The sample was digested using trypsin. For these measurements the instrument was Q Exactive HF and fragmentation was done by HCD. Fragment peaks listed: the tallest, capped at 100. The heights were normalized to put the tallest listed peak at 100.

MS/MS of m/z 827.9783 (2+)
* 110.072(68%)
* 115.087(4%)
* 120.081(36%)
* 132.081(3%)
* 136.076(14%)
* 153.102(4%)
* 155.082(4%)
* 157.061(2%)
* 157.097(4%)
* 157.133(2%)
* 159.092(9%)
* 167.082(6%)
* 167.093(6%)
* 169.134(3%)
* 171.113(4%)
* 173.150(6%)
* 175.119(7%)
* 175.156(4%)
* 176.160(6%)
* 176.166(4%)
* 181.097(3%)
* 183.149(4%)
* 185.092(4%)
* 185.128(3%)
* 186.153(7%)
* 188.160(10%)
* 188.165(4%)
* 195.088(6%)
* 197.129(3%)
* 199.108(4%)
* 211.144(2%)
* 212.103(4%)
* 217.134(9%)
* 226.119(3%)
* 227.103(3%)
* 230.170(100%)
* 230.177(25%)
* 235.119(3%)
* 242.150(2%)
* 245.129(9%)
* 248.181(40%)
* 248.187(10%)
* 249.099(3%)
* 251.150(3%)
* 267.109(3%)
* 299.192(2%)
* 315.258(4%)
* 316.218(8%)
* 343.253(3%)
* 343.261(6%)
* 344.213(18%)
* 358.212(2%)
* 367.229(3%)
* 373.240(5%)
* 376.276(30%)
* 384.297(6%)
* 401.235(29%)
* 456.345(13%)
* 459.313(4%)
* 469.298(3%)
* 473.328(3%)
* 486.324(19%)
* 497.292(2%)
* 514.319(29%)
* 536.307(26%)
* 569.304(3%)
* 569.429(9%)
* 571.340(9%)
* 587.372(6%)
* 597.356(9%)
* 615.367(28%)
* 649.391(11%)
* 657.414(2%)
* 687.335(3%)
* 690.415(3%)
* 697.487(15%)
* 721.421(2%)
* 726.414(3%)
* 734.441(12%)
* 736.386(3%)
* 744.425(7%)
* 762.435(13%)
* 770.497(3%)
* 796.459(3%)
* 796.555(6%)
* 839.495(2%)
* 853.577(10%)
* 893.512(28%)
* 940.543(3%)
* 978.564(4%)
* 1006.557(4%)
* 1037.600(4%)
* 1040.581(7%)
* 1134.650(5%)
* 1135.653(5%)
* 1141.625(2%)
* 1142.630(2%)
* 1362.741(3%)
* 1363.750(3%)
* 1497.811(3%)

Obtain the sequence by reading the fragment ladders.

The precursor, m/z 827.9783 with charge state 2+, has neutral mass 1653.942 Da.

The y ions, taken from the C-terminus, build up from water plus a proton (19.018):
y1 376.276: +357.258 = K(+229.16)
y2 536.307: +160.031 = C(+57.02)
y3 649.391: +113.084 = L/I
y4 796.459: +147.068 = F
y5 893.512: +97.053 = P
y6 1040.581: +147.069 = F
y7 1141.625: +101.044 = T
From the end of the y ladder to the whole peptide (MH+): 513.32 = possibly Q + R, after taking off the terminal +229.16 (order not shown)

Stepping through the b ions from the N-terminus, beginning from a proton (1.007):
b1 344.213: +343.206 = N with the terminal +229.16
b2 401.235: +57.022 = G
b3 514.319: +113.084 = L/I
b4 615.367: +101.048 = T
b5 762.435: +147.068 = F
b7 1006.557: +244.122 = possibly F + P, or L/I + M (order not shown)
Going from the last b ion to the whole peptide (MH+ minus water): 630.38 = unidentified residues

[+229.1629]-NGLTFPFIC[+57.0215]K[+229.1629], calculated mass 1653.932 Da, is the peptide that was matched. These steps cannot tell L from I.

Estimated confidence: high, 99%
Fragment annotation: y(1) (376.276) | y(2) (536.307) | y(3) (649.391) | y(4) (796.459) | y(5) (893.512) | y(6) (1040.581) | y(7) (1141.625) | b(1) (344.213) | b(2) (401.235) | b(3) (514.319) | b(4) (615.367) | b(5) (762.435) | b(7) (1006.557) | b(3)-NH3 (497.292) | b(4)-H2O (597.356) | b(5)-H2O (744.425) | a(1) (316.218) | a(2) (373.240) | a(3) (486.324) | a(4) (587.372) | a(5) (734.441) | a(7) (978.564) | internal PFI (358.212) | F immonium (120.081) | cleaved tag (230.170) | y(7) isotope (1142.630)